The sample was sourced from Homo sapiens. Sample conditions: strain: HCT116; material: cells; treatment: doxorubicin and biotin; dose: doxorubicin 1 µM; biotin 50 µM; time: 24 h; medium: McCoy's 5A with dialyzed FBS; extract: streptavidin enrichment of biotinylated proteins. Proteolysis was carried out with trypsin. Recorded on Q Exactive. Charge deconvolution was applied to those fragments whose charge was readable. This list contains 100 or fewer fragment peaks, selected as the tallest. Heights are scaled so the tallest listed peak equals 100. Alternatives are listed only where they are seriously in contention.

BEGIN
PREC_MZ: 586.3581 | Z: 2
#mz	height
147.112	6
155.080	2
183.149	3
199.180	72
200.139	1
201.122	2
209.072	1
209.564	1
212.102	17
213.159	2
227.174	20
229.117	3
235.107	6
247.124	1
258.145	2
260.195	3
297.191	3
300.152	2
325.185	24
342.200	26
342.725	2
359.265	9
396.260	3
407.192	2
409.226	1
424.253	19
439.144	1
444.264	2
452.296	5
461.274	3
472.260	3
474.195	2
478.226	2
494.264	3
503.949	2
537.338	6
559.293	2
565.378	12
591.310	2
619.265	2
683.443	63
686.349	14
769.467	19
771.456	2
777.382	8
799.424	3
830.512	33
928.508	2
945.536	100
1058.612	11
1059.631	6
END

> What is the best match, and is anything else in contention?
LLDFPNIVIK [99%]

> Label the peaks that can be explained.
{"147.112": "y1", "260.195": "y2", "359.265": "y3", "683.443": "y6", "830.512": "y7", "945.536": "y8", "1058.612": "y9", "227.174": "b2", "342.200": "b3", "928.508": "y8-NH3", "199.180": "a2", "201.122": "internal-LD-CO", "212.102": "internal-PN", "213.159": "internal-IV", "229.117": "internal-LD", "325.185": "internal-PNI", "424.253": "internal-PNIV", "474.195": "internal-DFPN", "537.338": "internal-PNIVI"}

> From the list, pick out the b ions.
b2 and b3.

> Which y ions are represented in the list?
y1, y2, y3, y6, y7, y8 and y9.

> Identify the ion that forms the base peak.
The peak at m/z 945.536 comes from y8, that is, the last 8 residues (DFPNIVIK), charge 1+.